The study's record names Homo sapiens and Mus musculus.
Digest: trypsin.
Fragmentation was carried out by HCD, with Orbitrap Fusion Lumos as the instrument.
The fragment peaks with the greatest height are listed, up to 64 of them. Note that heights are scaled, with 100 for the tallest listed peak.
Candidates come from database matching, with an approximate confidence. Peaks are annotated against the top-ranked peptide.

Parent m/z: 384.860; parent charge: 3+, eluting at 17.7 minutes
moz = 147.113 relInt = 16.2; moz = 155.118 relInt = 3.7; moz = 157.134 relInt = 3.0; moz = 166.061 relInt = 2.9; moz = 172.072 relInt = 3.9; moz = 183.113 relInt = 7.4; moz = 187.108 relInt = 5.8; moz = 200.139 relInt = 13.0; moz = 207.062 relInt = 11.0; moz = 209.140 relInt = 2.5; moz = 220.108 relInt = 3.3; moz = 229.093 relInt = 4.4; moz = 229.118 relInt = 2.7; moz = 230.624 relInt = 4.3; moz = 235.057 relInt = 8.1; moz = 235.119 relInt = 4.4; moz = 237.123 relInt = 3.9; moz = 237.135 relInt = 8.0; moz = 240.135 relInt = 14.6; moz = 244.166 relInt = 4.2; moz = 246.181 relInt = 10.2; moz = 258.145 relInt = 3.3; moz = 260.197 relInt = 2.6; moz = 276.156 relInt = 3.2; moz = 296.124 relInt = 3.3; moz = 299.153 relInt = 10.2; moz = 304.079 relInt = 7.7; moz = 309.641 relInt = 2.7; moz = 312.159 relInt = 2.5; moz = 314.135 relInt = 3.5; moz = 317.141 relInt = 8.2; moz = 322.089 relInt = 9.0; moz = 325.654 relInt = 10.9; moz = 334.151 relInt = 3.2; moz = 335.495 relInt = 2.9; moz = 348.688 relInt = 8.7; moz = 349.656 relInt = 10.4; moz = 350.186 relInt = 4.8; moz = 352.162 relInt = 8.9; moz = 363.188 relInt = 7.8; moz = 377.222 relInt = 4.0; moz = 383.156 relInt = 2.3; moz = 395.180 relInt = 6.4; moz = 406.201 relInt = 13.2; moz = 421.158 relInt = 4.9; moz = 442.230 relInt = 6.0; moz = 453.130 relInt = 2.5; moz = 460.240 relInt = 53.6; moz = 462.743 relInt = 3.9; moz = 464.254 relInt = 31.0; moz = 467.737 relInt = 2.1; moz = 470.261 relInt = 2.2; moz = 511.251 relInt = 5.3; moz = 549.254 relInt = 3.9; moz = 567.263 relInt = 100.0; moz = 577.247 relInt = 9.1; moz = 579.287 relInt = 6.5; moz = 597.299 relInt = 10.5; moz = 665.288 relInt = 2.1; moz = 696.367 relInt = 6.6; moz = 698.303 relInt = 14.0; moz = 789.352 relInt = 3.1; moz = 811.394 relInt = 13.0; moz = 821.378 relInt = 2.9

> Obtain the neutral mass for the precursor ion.
It comes to 1151.558 Da, via (m/z − 1.00728) × 3.

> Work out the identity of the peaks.
mz,ion
147.113,y1+
276.156,y2+
363.188,y3+
460.240,y4+
230.624,y4++
597.299,y5+
299.153,y5++
696.367,y6+
348.688,y6++
811.394,y7+
406.201,y7++
462.743,y8++
229.093,b3+
258.145,y2-H2O+
442.230,y4-H2O+
579.287,y5-H2O+
511.251,y9-NH3++
296.124,int(PSE-H2O)
314.135,int(PSE)
352.162,int(DVH)

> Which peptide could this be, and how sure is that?
GGNIDVHPSEK
Confidence in the match: very high, 99%